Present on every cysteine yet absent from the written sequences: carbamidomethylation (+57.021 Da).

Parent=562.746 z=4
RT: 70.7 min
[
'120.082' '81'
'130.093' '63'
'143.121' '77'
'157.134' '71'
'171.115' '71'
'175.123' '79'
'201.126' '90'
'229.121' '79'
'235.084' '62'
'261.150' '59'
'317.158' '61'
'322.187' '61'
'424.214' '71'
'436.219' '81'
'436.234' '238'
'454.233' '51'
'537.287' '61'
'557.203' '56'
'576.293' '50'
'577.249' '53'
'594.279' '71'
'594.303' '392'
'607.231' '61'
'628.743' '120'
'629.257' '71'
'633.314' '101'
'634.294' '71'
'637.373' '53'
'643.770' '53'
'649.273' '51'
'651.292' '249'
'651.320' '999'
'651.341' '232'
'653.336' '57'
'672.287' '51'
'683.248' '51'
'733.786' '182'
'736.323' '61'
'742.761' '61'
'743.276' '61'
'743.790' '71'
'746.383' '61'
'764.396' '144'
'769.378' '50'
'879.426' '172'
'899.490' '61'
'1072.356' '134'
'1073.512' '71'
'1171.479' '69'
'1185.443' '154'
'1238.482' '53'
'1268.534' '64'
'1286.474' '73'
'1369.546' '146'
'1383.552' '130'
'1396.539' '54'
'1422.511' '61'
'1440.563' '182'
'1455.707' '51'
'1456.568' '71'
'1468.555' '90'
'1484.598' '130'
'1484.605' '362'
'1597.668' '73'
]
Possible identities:
* TPDGTENGDFLALDLGGTNFR, carrying a calcium ion in place of two protons (+37.947 Da) at an undetermined site [40%]
* something else [60%]
Matched peaks:
120.08 Imm-F
171.12 a2
317.16 y6-H2O 2+
322.19 y2
436.23 y3
537.29 y4
576.29 y5-H2O
594.30 y5
633.31 y6-H2O
634.29 y6-NH3
651.32 y6
746.38 y7-H2O
764.40 y7
879.43 y8
1072.36 b10
1185.44 b11
1238.48 b12-H2O
1369.55 b13
1484.60 b14
1597.67 b15

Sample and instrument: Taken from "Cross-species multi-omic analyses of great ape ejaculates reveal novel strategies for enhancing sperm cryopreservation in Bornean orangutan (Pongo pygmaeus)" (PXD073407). Species in the dataset: Pan troglodytes and Pongo pygmaeus. Sample details: material: sperm cells. Peptides were generated by digestion with trypsin. Instrument of acquisition: Orbitrap Fusion.